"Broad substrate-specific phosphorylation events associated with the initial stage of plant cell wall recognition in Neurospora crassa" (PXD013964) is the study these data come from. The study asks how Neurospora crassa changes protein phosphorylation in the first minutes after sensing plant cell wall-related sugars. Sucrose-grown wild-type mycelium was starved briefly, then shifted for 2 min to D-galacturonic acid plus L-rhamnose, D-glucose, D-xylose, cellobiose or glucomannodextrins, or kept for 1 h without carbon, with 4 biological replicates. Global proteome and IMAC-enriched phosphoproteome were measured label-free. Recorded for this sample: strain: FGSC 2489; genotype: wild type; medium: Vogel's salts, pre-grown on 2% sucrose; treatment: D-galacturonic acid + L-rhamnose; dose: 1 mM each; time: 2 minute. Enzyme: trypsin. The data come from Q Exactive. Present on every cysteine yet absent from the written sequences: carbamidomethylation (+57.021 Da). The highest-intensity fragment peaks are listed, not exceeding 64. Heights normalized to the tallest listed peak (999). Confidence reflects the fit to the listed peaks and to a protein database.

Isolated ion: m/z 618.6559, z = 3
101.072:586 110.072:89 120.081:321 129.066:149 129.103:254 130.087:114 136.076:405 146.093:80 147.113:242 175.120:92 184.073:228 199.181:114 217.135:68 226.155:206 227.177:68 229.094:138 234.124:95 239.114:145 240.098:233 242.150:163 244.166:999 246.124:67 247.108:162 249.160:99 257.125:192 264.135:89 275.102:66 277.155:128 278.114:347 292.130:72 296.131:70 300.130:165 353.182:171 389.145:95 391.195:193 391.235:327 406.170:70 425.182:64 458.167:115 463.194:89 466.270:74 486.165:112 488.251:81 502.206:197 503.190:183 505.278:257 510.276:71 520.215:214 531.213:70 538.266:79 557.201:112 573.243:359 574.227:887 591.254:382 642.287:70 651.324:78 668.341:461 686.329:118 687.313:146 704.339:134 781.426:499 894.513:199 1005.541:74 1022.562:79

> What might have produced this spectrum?
  QYNNAIQQLLYNFPK, 0.99

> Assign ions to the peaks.
101.072 → a1
120.081 → F immonium
129.103 → y1-H2O
130.087 → y1-NH3
136.076 → Y immonium
147.113 → y1
199.181 → internal-LL-CO
226.155 → y2-H2O
227.177 → internal-LL
229.094 → internal-NN
242.150 → internal-IQ
244.166 → y2
249.160 → internal-LY-CO
257.125 → internal-QQ
264.135 → a2
275.102 → b2-NH3
277.155 → internal-LY
278.114 → internal-YN
292.130 → b2
300.130 → internal-NNA
389.145 → b3-NH3
391.235 → y3
406.170 → b3
425.182 → internal-YNF
463.194 → internal-YNNA
488.251 → y4-NH3
502.206 → b4-H2O
503.190 → b4-NH3
505.278 → y4
520.215 → b4
538.266 → internal-LYNF
573.243 → b5-H2O
574.227 → b5-NH3
591.254 → b5
668.341 → y5
686.329 → b6-H2O
687.313 → b6-NH3
704.339 → b6
781.426 → y6
894.513 → y7
1005.541 → y8-NH3
1022.562 → y8

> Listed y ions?
y1, y2, y3, y4, y5, y6, y7 and y8.

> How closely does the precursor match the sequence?
The deviation from the calculated m/z of 618.6563 is -0.7 ppm.

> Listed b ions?
b2, b3, b4, b5 and b6.

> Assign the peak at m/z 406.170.
The ion b3 gives the peak at m/z 406.170; it corresponds to the first 3 residues (QYN), charge 1+.